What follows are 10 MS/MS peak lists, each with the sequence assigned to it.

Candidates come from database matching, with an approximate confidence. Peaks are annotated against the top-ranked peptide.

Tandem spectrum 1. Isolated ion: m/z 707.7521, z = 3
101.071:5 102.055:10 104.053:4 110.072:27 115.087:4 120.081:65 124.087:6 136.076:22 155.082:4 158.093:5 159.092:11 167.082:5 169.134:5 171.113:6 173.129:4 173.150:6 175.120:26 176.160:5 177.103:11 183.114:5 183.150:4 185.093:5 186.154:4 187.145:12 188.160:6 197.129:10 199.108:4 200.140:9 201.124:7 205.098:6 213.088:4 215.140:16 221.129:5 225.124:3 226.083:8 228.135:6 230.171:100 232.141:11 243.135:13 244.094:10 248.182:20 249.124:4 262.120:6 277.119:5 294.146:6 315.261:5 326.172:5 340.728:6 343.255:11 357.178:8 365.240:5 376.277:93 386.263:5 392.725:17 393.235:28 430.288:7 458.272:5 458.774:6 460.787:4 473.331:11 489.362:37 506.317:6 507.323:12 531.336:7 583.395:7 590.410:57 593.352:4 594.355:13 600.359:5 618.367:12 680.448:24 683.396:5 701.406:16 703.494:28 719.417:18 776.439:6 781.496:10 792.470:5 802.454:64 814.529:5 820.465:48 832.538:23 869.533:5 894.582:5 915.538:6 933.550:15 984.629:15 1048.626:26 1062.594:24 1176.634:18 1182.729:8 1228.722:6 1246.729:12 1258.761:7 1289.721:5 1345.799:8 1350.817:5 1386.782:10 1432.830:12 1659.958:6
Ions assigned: {"376.277": "y1", "489.362": "y2", "590.410": "y3", "703.494": "y4", "832.538": "y5", "343.255": "b1", "430.288": "b2", "531.336": "b3", "618.367": "b4", "719.417": "b5", "820.465": "b6", "933.550": "b7", "1062.594": "b8", "1176.634": "b9", "1289.721": "b10", "814.529": "y5-H2O", "600.359": "b4-H2O", "701.406": "b5-H2O", "802.454": "b6-H2O", "915.538": "b7-H2O", "315.261": "a1", "792.470": "a6", "357.178": "int IEN", "102.055": "imm E", "230.171": "tag ion"}
Leading candidate: (tmt)-LSTSTTIENIEITIK(tmt) - 0.99
Molecular formula: C88[13C]8H167N19[15N]2O31
Matched intensity: 47%
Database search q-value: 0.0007
Protein match: Gamma-adducin (ADD3, Q9UEY8)

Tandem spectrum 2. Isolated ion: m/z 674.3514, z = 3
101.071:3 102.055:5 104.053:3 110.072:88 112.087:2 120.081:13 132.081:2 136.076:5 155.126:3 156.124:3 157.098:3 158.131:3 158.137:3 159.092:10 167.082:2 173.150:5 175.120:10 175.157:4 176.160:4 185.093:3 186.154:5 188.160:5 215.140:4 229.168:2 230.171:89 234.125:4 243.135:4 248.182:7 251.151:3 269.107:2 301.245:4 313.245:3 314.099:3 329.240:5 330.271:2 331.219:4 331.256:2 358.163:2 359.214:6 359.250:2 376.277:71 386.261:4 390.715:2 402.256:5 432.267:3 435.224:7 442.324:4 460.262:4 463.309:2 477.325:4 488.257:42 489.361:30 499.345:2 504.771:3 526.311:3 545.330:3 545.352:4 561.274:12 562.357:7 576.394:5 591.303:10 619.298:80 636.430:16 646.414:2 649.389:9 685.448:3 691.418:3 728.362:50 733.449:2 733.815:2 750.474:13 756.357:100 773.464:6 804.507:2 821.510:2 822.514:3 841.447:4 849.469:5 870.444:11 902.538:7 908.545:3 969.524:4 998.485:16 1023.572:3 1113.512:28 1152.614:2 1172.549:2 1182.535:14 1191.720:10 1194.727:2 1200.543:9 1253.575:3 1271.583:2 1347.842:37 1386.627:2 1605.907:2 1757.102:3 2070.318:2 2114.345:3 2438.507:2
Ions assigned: {"376.277": "y1", "489.361": "y2", "636.430": "y3", "750.474": "y4", "821.510": "y5", "908.545": "y6", "1023.572": "y7", "1152.614": "y8", "359.214": "b1", "488.257": "b2", "619.298": "b3", "756.357": "b4", "435.224": "b5 2+", "998.485": "b6", "1113.512": "b7", "1200.543": "b8", "1271.583": "b9", "359.250": "y1-NH3", "733.449": "y4-NH3", "1182.535": "b8-H2O", "1253.575": "b9-H2O", "331.219": "a1", "460.262": "a2", "591.303": "a3", "728.362": "a4", "1172.549": "a8", "215.140": "int LE-CO", "243.135": "int LE", "251.151": "int HL", "269.107": "int MH", "358.163": "int LED", "102.055": "imm E", "104.053": "imm M", "110.072": "imm H", "120.081": "imm F", "230.171": "tag ion"}
Leading candidate: (tmt)-EEMHLEDSANFIK(tmt) - 0.99
Molecular formula: C83[13C]8H143N19[15N]2O28S
Matched intensity: 72%
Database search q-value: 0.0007
Protein match: Sarcoplasmic/endoplasmic reticulum calcium ATPase 2 (ATP2A2, P16615)

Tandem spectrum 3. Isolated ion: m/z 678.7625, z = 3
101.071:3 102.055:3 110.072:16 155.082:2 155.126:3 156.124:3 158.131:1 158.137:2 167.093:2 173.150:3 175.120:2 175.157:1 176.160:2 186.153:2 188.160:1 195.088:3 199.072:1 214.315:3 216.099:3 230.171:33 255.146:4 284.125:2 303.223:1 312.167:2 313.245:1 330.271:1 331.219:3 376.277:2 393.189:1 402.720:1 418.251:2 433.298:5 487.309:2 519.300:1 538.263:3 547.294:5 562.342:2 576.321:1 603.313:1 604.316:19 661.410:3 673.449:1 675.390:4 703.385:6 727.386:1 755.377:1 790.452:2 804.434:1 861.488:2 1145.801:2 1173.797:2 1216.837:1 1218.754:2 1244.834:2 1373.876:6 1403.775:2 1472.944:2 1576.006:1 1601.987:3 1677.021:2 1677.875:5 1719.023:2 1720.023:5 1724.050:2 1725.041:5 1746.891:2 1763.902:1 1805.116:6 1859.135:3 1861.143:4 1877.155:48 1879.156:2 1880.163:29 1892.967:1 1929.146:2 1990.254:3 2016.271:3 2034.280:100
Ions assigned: {"376.277": "y1", "433.298": "y2", "562.342": "y3", "661.410": "y4", "790.452": "y5", "861.488": "y6", "1218.754": "y7", "1576.006": "y8", "331.219": "b1", "1173.797": "b4", "1244.834": "b5", "1373.876": "b6", "1472.944": "b7", "1601.987": "b8", "303.223": "a1", "1145.801": "a4", "1216.837": "a5", "2034.280": "prec", "101.071": "imm Q", "102.055": "imm E", "230.171": "tag ion"}
Leading candidate: (tmt)-TQK(tmt)K(tmt)AEVEGK(tmt) - 0.90
Molecular formula: C79[13C]16H164N18[15N]4O25
Matched intensity: 43%
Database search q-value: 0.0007
Protein match: Heterogeneous nuclear ribonucleoprotein U (HNRNPU, Q00839)

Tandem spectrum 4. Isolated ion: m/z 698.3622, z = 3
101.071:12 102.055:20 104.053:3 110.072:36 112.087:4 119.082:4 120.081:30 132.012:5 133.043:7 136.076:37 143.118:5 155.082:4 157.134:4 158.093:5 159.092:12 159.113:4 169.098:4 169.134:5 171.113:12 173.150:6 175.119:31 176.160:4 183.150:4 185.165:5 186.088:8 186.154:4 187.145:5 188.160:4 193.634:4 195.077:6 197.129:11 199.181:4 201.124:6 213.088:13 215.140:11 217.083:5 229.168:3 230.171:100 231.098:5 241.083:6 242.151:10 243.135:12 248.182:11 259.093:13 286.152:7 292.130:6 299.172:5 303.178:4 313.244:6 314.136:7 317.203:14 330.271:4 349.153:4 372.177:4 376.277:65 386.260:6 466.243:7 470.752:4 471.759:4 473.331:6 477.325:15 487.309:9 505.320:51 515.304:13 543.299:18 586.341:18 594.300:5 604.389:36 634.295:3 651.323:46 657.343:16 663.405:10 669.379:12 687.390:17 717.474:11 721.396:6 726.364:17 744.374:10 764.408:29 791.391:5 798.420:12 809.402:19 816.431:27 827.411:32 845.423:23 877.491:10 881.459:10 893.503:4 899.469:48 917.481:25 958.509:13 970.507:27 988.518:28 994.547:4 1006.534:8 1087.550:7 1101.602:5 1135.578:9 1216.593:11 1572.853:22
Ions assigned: {"175.119": "y1", "303.178": "y2", "466.243": "y3", "594.300": "y4", "651.323": "y5", "764.408": "y6", "877.491": "y7", "1006.534": "y8", "1135.578": "y9", "317.203": "b1", "543.299": "b3", "657.343": "b4", "744.374": "b5", "845.423": "b6", "958.509": "b7", "1087.550": "b8", "1216.593": "b9", "158.093": "y1-NH3", "286.152": "y2-NH3", "634.295": "y5-NH3", "988.518": "y8-H2O", "726.364": "b5-H2O", "827.411": "b6-H2O", "386.260": "a2", "515.304": "a3", "299.172": "int LGQ", "349.153": "int GQY", "372.177": "int LEE", "101.071": "imm Q", "102.055": "imm E", "112.087": "imm R-NH3", "136.076": "imm Y", "230.171": "tag ion"}
Leading candidate: (tmt)-SPENSTLEEILGQYQR - 0.99
Molecular formula: C87[13C]4H146N23[15N]O32
Matched intensity: 41%
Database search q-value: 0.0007
Protein match: Serologically defined colon cancer antigen 8 (SDCCAG8, Q86SQ7)

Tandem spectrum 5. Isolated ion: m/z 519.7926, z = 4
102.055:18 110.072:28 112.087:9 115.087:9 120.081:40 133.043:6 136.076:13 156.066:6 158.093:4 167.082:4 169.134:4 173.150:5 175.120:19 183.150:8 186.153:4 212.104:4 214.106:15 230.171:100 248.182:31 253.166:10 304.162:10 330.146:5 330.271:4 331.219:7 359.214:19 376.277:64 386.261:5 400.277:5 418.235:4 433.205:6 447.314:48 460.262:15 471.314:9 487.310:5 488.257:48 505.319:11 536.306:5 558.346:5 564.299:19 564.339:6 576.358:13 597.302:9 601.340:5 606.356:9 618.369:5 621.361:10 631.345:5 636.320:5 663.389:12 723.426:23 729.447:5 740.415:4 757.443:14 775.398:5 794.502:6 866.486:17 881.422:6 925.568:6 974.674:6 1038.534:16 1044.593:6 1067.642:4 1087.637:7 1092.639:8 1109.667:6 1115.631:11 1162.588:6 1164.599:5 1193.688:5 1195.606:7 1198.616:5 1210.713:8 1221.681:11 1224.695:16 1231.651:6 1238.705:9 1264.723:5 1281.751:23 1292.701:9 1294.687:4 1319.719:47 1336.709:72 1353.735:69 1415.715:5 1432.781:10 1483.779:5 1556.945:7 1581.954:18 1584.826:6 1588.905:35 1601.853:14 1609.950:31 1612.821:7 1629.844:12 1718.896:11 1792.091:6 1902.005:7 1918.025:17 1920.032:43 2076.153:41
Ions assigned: {"376.277": "y1", "447.314": "y2", "576.358": "y3", "723.426": "y4", "1319.719": "y9", "1588.905": "y11", "359.214": "b1", "488.257": "b2", "601.340": "b3", "757.443": "b4", "1109.667": "b7", "1238.705": "b8", "1353.735": "b9", "1629.844": "b11", "558.346": "y3-H2O", "740.415": "b4-NH3", "1092.639": "b7-NH3", "1221.681": "b8-NH3", "1336.709": "b9-NH3", "1483.779": "b10-NH3", "1612.821": "b11-NH3", "331.219": "a1", "460.262": "a2", "729.447": "a4", "1210.713": "a8", "1601.853": "a11", "2076.153": "prec", "597.302": "int PVRED", "102.055": "imm E", "112.087": "imm R-NH3", "120.081": "imm F", "230.171": "tag ion"}
Leading candidate: (tmt)-EELRPVREDFEAK(tmt) - 0.99
Molecular formula: C86[13C]8H152N22[15N]2O28
Matched intensity: 55%
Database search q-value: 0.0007
Protein match: Bridging integrator 3 (BIN3, Q9NQY0)

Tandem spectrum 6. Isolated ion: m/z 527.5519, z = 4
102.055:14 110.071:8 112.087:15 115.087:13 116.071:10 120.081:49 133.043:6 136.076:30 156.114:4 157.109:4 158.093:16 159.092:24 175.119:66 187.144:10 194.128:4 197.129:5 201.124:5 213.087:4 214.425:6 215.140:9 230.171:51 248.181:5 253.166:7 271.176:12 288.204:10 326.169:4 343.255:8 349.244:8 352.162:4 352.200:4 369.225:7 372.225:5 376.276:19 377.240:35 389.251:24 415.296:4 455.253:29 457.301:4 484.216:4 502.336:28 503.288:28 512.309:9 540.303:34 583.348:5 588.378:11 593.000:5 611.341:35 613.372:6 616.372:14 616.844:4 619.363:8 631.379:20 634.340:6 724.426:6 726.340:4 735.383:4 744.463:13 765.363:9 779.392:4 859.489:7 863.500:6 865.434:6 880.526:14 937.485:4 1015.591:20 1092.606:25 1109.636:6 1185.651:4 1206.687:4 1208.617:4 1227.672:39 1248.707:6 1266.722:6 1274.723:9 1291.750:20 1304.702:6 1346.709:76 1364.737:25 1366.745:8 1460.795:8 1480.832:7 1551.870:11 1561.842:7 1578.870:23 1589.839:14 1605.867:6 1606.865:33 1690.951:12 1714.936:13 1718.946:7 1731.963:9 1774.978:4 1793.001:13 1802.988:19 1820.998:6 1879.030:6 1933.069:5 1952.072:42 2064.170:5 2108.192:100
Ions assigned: {"175.119": "y1", "288.204": "y2", "389.251": "y3", "502.336": "y4", "631.379": "y5", "744.463": "y6", "859.489": "y7", "1015.591": "y8", "1227.672": "y10", "377.240": "b1", "540.303": "b2", "611.341": "b3", "724.426": "b4", "880.526": "b5", "1092.606": "b7", "1248.707": "b8", "455.253": "b9 3+", "1605.867": "b11", "1718.946": "b12", "1933.069": "b14", "157.109": "y1-H2O", "158.093": "y1-NH3", "271.176": "y2-NH3", "372.225": "y3-NH3", "613.372": "y5-H2O", "1366.745": "y11-NH3", "863.500": "b5-NH3", "1346.709": "b9-NH3", "349.244": "a1", "512.309": "a2", "583.348": "a3", "1690.951": "a12", "187.144": "int LT-CO", "197.129": "int LT-H2O", "213.087": "int PD", "215.140": "int LT", "484.216": "int PDRD", "726.340": "int PDRDIE", "102.055": "imm E", "112.087": "imm R-NH3", "120.081": "imm F", "136.076": "imm Y", "230.171": "tag ion"}
Leading candidate: (tmt)-FYALRPDRDIELTLR - 0.99
Molecular formula: C93[13C]4H156N25[15N]O26
Matched intensity: 55%
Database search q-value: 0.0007
Protein match: NmrA-like family domain-containing protein 1 (NMRAL1, Q9HBL8)

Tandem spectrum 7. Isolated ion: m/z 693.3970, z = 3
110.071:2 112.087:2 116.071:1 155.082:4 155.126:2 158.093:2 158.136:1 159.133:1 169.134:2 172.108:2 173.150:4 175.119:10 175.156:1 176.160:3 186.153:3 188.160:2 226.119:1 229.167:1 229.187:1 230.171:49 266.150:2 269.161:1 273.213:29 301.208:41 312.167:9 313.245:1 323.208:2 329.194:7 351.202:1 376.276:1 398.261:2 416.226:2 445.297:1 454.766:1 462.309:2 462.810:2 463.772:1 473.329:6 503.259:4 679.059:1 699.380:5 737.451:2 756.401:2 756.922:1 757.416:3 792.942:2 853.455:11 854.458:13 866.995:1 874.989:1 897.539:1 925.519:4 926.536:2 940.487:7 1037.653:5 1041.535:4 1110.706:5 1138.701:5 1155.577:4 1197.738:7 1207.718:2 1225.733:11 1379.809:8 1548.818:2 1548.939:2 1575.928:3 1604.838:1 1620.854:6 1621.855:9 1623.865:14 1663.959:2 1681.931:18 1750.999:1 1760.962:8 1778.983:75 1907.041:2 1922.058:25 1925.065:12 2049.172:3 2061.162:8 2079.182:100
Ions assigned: {"175.119": "y1", "329.194": "y3", "416.226": "y4", "503.259": "y5", "699.380": "y7", "756.401": "y8", "853.455": "y9", "940.487": "y10", "1041.535": "y11", "1155.577": "y12", "756.922": "y13 2+", "301.208": "b1", "398.261": "b2", "462.309": "b5 2+", "1037.653": "b6", "1138.701": "b7", "1225.733": "b8", "1379.809": "b10", "1575.928": "b12", "158.093": "y1-NH3", "312.167": "y3-NH3", "1760.962": "y16-NH3", "1207.718": "b8-H2O", "866.995": "b14-NH3 2+", "273.213": "a1", "1110.706": "a7", "1197.738": "a8", "266.150": "int PPA", "351.202": "int PGPV", "737.451": "int PPAK(tmt)N", "112.087": "imm R-NH3", "230.171": "tag ion", "462.810": "b5 2+ M+1"}
Leading candidate: (tmt)-APPAK(tmt)NTSPGPVSSPGR - 0.99
Molecular formula: C85[13C]8H154N24[15N]2O27
Matched intensity: 42%
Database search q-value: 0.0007
Protein match: Proline-rich protein 36 (PRR36, Q9H6K5)

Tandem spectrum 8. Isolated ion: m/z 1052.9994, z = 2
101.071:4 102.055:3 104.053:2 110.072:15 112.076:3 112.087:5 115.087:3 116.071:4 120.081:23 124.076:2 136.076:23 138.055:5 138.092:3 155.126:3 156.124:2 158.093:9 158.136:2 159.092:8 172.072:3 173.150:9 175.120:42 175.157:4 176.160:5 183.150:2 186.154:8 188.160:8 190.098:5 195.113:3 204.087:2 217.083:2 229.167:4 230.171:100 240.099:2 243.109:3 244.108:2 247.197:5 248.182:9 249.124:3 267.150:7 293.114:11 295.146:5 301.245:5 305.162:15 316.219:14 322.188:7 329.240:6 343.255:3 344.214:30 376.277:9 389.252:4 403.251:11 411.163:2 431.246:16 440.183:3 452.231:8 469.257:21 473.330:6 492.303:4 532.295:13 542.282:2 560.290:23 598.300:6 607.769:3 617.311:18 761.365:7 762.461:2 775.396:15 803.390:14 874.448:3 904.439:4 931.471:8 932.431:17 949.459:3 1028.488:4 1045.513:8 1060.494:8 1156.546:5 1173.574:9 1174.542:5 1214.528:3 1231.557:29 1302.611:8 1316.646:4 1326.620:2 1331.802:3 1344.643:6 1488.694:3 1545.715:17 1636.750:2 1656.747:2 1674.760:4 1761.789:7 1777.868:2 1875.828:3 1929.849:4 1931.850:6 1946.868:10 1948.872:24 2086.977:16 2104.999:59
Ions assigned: {"175.120": "y1", "322.188": "y2", "469.257": "y3", "598.300": "y4", "761.365": "y5", "874.448": "y6", "931.471": "y7", "1045.513": "y8", "1173.574": "y9", "1302.611": "y10", "1488.694": "y11", "1545.715": "y12", "1674.760": "y13", "1761.789": "y14", "344.214": "b1", "431.246": "b2", "560.290": "b3", "617.311": "b4", "803.390": "b5", "932.431": "b6", "1060.494": "b7", "1174.542": "b8", "1231.557": "b9", "1344.643": "b10", "1636.750": "b12", "158.093": "y1-NH3", "305.162": "y2-NH3", "452.231": "y3-NH3", "1028.488": "y8-NH3", "1156.546": "y9-NH3", "1656.747": "y13-H2O", "542.282": "b3-H2O", "1214.528": "b9-NH3", "316.219": "a1", "403.251": "a2", "532.295": "a3", "775.396": "a5", "904.439": "a6", "1316.646": "a10", "2104.999": "prec", "172.072": "int NG", "217.083": "int SE", "243.109": "int QN", "244.108": "int GW", "267.150": "int FF-CO", "293.114": "int YE", "295.146": "int FF", "440.183": "int YEF", "101.071": "imm Q", "102.055": "imm E", "112.087": "imm R-NH3", "120.081": "imm F", "136.076": "imm Y", "159.092": "imm W", "230.171": "tag ion"}
Leading candidate: (tmt)-NSEGWEQNGLYEFFR - 0.99
Molecular formula: C93[13C]4H134N23[15N]O29
Matched intensity: 75%
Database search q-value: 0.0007
Protein match: Calcium homeostasis endoplasmic reticulum protein (CHERP, Q8IWX8)

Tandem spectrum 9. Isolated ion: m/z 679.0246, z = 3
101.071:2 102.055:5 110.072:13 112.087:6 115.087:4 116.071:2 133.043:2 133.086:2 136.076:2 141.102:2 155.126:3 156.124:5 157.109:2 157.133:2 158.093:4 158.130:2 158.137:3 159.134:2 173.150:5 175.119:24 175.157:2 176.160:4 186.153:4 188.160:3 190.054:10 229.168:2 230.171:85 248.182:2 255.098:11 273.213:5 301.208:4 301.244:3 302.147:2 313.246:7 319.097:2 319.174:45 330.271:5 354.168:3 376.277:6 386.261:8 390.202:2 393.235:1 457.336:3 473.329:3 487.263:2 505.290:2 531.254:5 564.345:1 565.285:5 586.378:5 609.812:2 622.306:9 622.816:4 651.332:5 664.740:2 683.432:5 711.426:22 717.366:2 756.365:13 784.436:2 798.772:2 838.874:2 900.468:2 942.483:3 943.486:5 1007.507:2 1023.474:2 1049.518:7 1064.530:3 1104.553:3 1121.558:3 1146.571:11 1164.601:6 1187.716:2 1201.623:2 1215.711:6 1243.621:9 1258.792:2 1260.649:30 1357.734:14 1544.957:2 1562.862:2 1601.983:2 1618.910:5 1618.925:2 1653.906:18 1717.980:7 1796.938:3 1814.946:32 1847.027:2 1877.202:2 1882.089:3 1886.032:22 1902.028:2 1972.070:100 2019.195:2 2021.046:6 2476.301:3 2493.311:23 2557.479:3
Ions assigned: {"175.119": "y1", "319.174": "y3", "531.254": "y5", "756.365": "y7", "1260.649": "y12", "190.054": "b1", "319.097": "b2", "157.109": "y1-H2O", "158.093": "y1-NH3", "302.147": "y3-NH3", "1049.518": "y10-NH3", "1146.571": "y11-NH3", "1243.621": "y12-NH3", "255.098": "b2-CH4SO", "354.168": "b3-CH4SO", "711.426": "b4-CH4SO", "1215.711": "b9-CH4SO", "505.290": "int PPPGR", "586.378": "int EVK(tmt)", "683.432": "int EVK(tmt)P", "101.071": "imm Q", "102.055": "imm E", "112.087": "imm R-NH3", "230.171": "tag ion"}
Leading candidate: (ac)-M(ox)EVK(tmt)PPPGRPQPDSGR - 0.90
Molecular formula: C84[13C]4H144N25[15N]O27S
Matched intensity: 42%
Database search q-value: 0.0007
Protein match: Heterogeneous nuclear ribonucleoprotein A3 (HNRNPA3, P51991)

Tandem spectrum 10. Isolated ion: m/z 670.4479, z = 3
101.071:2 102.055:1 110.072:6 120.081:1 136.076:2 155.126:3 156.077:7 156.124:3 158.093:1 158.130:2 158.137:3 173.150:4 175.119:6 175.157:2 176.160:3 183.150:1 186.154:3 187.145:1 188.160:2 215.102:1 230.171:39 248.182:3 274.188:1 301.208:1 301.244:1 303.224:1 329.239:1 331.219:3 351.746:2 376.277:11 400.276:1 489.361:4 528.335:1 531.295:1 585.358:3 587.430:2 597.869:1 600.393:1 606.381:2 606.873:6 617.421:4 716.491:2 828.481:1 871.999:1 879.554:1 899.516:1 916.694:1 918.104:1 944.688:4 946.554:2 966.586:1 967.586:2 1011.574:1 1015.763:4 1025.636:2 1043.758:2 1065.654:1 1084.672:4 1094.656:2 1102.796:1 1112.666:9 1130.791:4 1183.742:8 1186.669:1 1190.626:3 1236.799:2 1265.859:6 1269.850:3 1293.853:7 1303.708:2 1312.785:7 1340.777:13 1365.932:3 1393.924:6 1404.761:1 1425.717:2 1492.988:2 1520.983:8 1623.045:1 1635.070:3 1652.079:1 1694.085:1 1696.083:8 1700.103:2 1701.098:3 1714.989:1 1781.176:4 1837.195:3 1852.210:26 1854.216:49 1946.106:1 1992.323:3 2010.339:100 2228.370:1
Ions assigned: {"376.277": "y1", "489.361": "y2", "617.421": "y3", "716.491": "y4", "879.554": "y5", "966.586": "y6", "1065.654": "y7", "587.430": "b1", "944.688": "b2", "1043.758": "b3", "1130.791": "b4", "1293.853": "b5", "1520.983": "b7", "600.393": "y3-NH3", "916.694": "a2", "1015.763": "a3", "1102.796": "a4", "1265.859": "a5", "1492.988": "a7", "101.071": "imm Q", "136.076": "imm Y", "230.171": "tag ion"}
Leading candidate: (tmt)-K(tmt)K(tmt)VSYVQLK(tmt) - 0.90
Molecular formula: C83[13C]16H169N17[15N]4O21
Matched intensity: 24%
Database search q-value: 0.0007
Protein match: Desmoplakin (DSP, P15924)

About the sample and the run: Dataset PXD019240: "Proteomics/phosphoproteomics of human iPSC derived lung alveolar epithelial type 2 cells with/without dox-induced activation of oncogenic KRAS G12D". Taxon: Homo sapiens. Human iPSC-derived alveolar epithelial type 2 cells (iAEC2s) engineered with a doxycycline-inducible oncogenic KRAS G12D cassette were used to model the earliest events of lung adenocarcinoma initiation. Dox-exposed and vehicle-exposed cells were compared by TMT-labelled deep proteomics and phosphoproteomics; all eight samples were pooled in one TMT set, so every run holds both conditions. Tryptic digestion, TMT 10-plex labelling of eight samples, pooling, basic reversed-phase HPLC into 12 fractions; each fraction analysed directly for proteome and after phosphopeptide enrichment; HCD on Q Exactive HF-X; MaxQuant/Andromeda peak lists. Digested with trypsin. Acquisition was done on Q Exactive HF-X. Charge deconvolution was applied to those fragments whose charge was readable.